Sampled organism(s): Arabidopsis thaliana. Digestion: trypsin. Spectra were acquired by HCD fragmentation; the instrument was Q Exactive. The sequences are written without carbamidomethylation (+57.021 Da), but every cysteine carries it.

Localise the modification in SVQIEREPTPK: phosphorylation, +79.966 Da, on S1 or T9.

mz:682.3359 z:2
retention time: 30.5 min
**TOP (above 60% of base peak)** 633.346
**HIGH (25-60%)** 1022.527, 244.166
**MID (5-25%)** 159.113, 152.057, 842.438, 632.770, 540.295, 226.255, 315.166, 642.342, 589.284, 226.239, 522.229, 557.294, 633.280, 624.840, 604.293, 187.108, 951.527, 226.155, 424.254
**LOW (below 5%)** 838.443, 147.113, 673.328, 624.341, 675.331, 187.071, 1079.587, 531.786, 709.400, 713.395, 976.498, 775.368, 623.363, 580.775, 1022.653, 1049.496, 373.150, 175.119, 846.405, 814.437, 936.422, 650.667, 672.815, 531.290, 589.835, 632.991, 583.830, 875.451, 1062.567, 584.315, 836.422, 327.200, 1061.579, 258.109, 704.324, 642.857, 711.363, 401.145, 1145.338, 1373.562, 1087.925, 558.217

The site is T9, and the peptide is written SVQIEREPT[Phospho]PK. The ions b(3) at 315.166, y(9)++ at 589.284 and b(7) at 842.438 fit T9 and not S1.

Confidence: firm, 99%
Peak labels:
147.113 → y(1)
159.113 → a(2)
187.108 → b(2)
226.155 → y(2)-H2O
244.166 → y(2)
315.166 → b(3)
327.200 → y(3)-H3PO4
424.254 → y(4)-H3PO4
522.229 → y(4)
540.295 → y(9)-H3PO4++
557.294 → b(5)
580.775 → y(9)-NH3++
589.284 → y(9)++
589.835 → y(10)-H3PO4++
633.346 → prec-H3PO4++
673.328 → prec-H2O++
709.400 → y(6)-H3PO4
713.395 → b(6)
814.437 → a(7)
838.443 → y(7)-H3PO4
842.438 → b(7)
936.422 → y(7)
951.527 → y(8)-H3PO4
1022.527 → b(9)-H3PO4
1049.496 → y(8)
1079.587 → y(9)-H3PO4